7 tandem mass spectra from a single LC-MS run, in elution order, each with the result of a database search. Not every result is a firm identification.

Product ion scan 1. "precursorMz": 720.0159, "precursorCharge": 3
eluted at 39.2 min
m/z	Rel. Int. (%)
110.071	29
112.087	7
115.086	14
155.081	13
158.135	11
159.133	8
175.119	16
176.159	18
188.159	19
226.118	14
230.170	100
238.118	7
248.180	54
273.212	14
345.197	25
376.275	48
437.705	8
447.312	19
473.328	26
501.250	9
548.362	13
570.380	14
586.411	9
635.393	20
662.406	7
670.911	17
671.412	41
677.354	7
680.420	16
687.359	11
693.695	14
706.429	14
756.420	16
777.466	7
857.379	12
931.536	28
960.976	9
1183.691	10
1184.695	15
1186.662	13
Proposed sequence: (tmt)-DSS(ph)C(cam)GRPGTPGAASTAK(tmt) (confidence 0.55); else (tmt)-DS(ph)SC(cam)GRPGTPGAASTAK(tmt) (confidence 0.45)
Same sequence; the site is what is uncertain.
Measured neutral mass: 2157.026 Da
What each peak is (best match): immonium R-NH3 = 112.087, internal PGA = 226.118, whole tag = 230.170, b1 = 345.197, y1 = 376.275, b6-H3PO4++ = 437.705, y2 = 447.312, b3-H3PO4 = 501.250, y3 = 548.362, y4 = 635.393, precursor-H3PO4+++ = 687.359, y5 = 706.429, y6 = 777.466, y8 = 931.536, y11 = 1186.662

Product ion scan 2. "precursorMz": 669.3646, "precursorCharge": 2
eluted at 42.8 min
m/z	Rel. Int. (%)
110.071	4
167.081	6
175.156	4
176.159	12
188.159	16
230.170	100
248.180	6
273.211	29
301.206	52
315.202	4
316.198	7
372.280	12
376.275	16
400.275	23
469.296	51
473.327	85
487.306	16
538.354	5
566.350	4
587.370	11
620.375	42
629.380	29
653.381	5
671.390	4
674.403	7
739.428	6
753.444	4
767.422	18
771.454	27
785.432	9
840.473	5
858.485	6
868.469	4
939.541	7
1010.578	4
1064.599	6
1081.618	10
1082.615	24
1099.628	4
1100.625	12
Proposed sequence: (tmt)-AVS(ph)PSNPK(tmt) (confidence 0.99)
Theoretical neutral mass: 1336.7158 Da | Backbone bonds with an ion: 7 of 7 | Measured neutral mass: 1336.715 Da
What each peak is: whole tag = 230.170, a1 = 273.211, b1 = 301.206, a2 = 372.280, y1 = 376.275, b2 = 400.275, b3-H3PO4 = 469.296, y2 = 473.327, b4-H3PO4 = 566.350, y3 = 587.370, precursor-H3PO4++ = 620.375, b5-H3PO4 = 653.381, y4 = 674.403, y5-H2O = 753.444, b6-H3PO4 = 767.422, y5 = 771.454, y6-H3PO4 = 840.473, y7-H3PO4 = 939.541

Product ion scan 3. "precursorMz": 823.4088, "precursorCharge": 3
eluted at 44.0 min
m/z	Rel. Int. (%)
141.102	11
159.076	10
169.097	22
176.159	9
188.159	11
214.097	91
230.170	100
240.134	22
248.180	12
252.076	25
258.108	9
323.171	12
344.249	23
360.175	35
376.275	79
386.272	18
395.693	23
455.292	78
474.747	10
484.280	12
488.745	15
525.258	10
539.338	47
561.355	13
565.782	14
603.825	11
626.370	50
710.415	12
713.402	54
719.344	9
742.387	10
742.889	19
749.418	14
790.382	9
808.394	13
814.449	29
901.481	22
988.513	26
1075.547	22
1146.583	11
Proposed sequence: (tmt)-RS(ph)PSAPAATSSASSSTSSYK(tmt) (confidence 0.99)
Theoretical neutral mass: 2467.1998 Da | Backbone bonds with an ion: 12 of 19 | Measured neutral mass: 2467.205 Da
What each peak is: internal AP-CO = 141.102, internal SA = 159.076, internal AP = 169.097, whole tag = 230.170, internal APA = 240.134, b4-H2O++ = 360.175, y1 = 376.275, b1 = 386.272, b5-H2O++ = 395.693, b2-H3PO4 = 455.292, b7++ = 488.745, y2 = 539.338, b9-H2O++ = 565.782, y3 = 626.370, b5-H3PO4 = 710.415, y4 = 713.402, b4-H2O = 719.344, b5-H2O = 790.382, b5 = 808.394, y5 = 814.449, y6 = 901.481, y7 = 988.513, y8 = 1075.547, y9 = 1146.583

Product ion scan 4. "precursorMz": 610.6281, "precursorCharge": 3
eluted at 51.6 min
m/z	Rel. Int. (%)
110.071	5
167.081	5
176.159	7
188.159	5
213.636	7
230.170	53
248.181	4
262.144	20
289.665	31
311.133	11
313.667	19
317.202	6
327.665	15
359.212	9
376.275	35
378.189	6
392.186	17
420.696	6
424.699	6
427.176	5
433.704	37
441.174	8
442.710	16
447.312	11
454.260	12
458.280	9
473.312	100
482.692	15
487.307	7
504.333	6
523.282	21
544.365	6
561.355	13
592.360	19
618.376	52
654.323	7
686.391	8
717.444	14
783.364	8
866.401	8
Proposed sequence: (tmt)-SHS(ph)METMVGGQK(tmt) (confidence 0.98)
Theoretical neutral mass: 1828.8619 Da | Backbone bonds with an ion: 9 of 11 | Measured neutral mass: 1828.862 Da
What each peak is: immonium H = 110.071, whole tag = 230.170, b3-H3PO4++ = 262.144, b3++ = 311.133, b1 = 317.202, b4-H3PO4++ = 327.665, y1 = 376.275, b5-H3PO4++ = 392.186, b5++ = 441.174, b6-H3PO4++ = 442.710, b2 = 454.260, b6-H2O++ = 482.692, y2-NH3 = 487.307, y2 = 504.333, b3-H3PO4 = 523.282, y3 = 561.355, y4 = 618.376, b4-H3PO4 = 654.323, y5 = 717.444, b5-H3PO4 = 783.364

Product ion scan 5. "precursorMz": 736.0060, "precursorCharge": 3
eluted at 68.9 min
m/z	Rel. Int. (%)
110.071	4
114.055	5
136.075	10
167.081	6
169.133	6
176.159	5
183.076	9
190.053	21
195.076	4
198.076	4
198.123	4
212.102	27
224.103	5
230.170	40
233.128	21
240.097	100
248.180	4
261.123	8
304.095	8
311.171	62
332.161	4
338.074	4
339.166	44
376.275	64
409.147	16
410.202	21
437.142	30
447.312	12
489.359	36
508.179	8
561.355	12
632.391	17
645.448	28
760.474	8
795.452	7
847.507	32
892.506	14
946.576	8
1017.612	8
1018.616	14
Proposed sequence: (ac)-M(ox)NPVYS(ph)PGSSGVPYANAK(tmt) (confidence 0.60); else (ac)-M(ox)NPVY(ph)SPGSSGVPYANAK(tmt) (confidence 0.15); else (ac)-M(ox)NPVYSPGS(ph)SGVPYANAK(tmt) (confidence 0.10); else (ac)-M(ox)NPVYSPGSS(ph)GVPYANAK(tmt) (confidence 0.10)
Same sequence; the site is what is uncertain.
Measured neutral mass: 2204.996 Da
What each peak is (best match): immonium Y = 136.075, b1 = 190.053, whole tag = 230.170, b2-CH4SO = 240.097, b2 = 304.095, internal NPV = 311.171, internal PYA = 332.161, y1 = 376.275, y2 = 447.312, y3 = 561.355, y4 = 632.391, y5 = 795.452, y6 = 892.506

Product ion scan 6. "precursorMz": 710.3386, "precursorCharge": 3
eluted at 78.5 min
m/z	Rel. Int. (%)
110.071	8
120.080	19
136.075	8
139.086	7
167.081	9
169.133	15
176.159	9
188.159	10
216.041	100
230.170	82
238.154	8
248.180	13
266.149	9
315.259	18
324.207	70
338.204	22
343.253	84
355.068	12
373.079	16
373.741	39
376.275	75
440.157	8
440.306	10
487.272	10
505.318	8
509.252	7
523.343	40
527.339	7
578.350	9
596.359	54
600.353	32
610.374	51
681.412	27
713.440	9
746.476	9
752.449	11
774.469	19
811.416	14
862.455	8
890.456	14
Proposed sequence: (tmt)-LPSS(ph)PVY(ph)EDAASFK(tmt) (confidence 0.98)
Theoretical neutral mass: 2127.9937 Da | Backbone bonds with an ion: 9 of 13 | Measured neutral mass: 2127.994 Da
What each peak is: immonium F = 120.080, immonium Y = 136.075, immonium Y(ph) = 216.041, whole tag = 230.170, a1 = 315.259, b1 = 343.253, internal Y(ph)E-H2O = 355.068, internal Y(ph)E = 373.079, y1 = 376.275, internal PVY(ph) = 440.157, b2 = 440.306, y2 = 523.343, b3 = 527.339, b4-H3PO4 = 596.359, y3 = 610.374, y4 = 681.412, y5 = 752.449, a6 = 862.455, b6 = 890.456

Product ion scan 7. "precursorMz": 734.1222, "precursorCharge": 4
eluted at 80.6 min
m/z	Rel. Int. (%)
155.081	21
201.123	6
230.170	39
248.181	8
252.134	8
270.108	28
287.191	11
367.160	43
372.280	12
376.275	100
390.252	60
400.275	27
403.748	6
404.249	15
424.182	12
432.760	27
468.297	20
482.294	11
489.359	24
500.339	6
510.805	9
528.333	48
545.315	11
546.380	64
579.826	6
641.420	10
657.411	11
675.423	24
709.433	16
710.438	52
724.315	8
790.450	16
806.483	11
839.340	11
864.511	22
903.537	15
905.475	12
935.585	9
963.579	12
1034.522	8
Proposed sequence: (tmt)-GIQLS(ph)PGVGSSAGPPGDLEDDEGLK(tmt) (confidence 0.99)
Theoretical neutral mass: 2932.4473 Da | Backbone bonds with an ion: 11 of 24 | Measured neutral mass: 2932.460 Da
What each peak is: internal PG = 155.081, whole tag = 230.170, internal GPP = 252.134, internal PGD = 270.108, b1 = 287.191, internal PPGD = 367.160, a2 = 372.280, y1 = 376.275, b2 = 400.275, y2 = 489.359, a3 = 500.339, b3 = 528.333, y3 = 546.380, b4 = 641.420, y4-H2O = 657.411, y4 = 675.423, b5-H3PO4 = 710.438, y5 = 790.450, b7-H3PO4 = 864.511, b6 = 905.475, b8-H3PO4 = 963.579, y7 = 1034.522

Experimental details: The sample was prepared from Homo sapiens. Sample conditions: strain: KKU-100; material: biliary tract cancer cells; extract: IMAC phosphopeptide enrichment. Proteolytic enzyme: trypsin. Measured on Q Exactive.